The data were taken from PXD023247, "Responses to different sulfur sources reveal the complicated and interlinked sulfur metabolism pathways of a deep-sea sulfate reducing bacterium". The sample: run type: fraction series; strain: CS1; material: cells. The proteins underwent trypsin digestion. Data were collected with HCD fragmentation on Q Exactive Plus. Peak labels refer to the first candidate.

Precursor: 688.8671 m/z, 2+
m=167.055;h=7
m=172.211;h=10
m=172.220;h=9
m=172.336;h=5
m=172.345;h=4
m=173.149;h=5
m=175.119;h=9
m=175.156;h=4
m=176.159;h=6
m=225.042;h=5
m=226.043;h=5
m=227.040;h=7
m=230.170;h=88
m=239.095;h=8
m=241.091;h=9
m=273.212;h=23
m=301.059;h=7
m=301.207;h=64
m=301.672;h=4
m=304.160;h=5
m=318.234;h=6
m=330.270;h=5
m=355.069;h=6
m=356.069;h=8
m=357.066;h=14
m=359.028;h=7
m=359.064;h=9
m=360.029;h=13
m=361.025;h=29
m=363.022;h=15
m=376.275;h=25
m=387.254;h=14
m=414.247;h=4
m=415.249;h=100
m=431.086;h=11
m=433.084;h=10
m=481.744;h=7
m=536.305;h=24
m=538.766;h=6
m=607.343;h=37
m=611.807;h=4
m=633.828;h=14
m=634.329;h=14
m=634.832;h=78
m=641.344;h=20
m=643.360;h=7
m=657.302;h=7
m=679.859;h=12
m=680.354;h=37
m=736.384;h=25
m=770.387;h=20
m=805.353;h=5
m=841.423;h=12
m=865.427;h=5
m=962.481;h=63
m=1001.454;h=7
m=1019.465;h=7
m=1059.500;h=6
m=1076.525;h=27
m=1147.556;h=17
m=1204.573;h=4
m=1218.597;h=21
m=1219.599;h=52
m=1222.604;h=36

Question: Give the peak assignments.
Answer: 376.28 is y1 +K[TMT6plex], 536.31 is y2 +C[Carbamidomethyl], 607.34 is y3 +A, 736.38 is y4 +E, 865.43 is y5 +E, 962.48 is y6 +P, 481.74 is y6²⁺, 1076.53 is y7 +N, 538.77 is y7²⁺, 301.21 is b1 +[TMT6plex]-A, 415.25 is b2 +N, 641.34 is b4 +PE, 770.39 is b5 +E, 841.42 is b6 +A, 1001.45 is b7 +C[Carbamidomethyl], 1059.50 is y7-NH3, 273.21 is a1, 387.25 is a2, 679.86 is precursor-H2O²⁺, 680.35 is precursor-NH3²⁺, 230.17 is whole tag

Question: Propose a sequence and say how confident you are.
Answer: [TMT6plex]-ANPEEAC[Carbamidomethyl]K[TMT6plex]
P(correct): 99%